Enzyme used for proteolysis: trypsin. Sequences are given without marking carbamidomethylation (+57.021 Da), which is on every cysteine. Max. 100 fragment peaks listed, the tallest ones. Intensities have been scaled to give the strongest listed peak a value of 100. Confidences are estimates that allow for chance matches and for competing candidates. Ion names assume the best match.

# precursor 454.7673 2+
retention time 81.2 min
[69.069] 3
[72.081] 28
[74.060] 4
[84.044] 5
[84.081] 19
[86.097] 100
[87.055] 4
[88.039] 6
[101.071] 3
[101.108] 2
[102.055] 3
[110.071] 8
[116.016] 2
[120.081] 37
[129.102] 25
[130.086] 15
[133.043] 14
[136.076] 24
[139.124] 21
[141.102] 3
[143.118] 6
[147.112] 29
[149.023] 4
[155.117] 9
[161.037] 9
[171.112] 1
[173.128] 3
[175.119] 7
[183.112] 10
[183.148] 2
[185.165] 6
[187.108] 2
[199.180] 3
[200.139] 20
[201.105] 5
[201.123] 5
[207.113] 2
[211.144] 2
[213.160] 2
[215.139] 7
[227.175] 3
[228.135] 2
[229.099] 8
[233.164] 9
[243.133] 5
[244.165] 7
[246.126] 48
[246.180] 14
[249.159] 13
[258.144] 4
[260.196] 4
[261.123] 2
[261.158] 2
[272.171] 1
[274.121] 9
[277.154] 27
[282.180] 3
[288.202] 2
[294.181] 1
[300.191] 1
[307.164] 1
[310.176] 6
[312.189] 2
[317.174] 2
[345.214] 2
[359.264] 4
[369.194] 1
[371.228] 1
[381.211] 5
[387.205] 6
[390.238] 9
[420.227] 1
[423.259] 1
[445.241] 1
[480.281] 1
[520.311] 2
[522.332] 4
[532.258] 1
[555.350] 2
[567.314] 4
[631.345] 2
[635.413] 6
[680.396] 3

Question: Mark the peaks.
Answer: y1 +K = 147.112 | y2 +V = 246.180 | y3 +I = 359.264 | y4 +Y = 522.332 | y5 +L = 635.413 | b2 +CI = 274.121 | b3 +L = 387.205 | y1-H2O = 129.102 | y1-NH3 = 130.086 | b3-H2O = 369.194 | b4-H2O = 532.258 | a1 = 133.043 | a2 = 246.126 | internal IV-CO = 185.165 | internal IL-CO = 199.180 | internal IV = 213.160 | internal IL = 227.175 | internal LY-CO = 249.159 | internal LY = 277.154 | internal ILY = 390.238 | imm. V = 72.081 | imm. K-NH3 = 84.081 | imm. L/I = 86.097 | imm. K = 101.108 | imm. Y = 136.076

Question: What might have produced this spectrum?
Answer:
#1 CILYIVK [very strong]

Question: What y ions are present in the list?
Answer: y1, y2, y3, y4 and y5.

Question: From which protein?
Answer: Uncharacterized protein (A0A3Q0KHR9), residues 99 to 105; the same sequence is also encoded elsewhere (other genes: 1).